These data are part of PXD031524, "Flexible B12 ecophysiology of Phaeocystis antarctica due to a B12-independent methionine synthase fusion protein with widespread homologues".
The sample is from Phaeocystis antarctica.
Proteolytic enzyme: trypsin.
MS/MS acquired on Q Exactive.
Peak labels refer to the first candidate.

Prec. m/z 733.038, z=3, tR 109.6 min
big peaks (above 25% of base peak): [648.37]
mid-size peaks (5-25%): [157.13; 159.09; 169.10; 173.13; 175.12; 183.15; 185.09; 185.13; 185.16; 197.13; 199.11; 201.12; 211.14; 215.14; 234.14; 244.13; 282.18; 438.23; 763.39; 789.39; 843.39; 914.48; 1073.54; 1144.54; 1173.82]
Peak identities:
y2	234.14
y4	438.23
y6	648.37
y7	763.39
y9	1073.54
y10	1144.54
b9	843.39
internal APL	282.18
Possible sequences: {"VGGLIGDC[Carbamidomethyl]APLAYFDPLGFSK": "good, 90%"}
Molecular formula: C102H153N23O29S
Bonds covered: 7 of 20
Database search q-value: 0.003
Organism: Phaeocystis antarctica
Observed mass: 2196.092 Da
Order not fixed by the main ion series: V1-A9, P10-L11, Y13-F14, P16-L17, G18-F19, S20-K21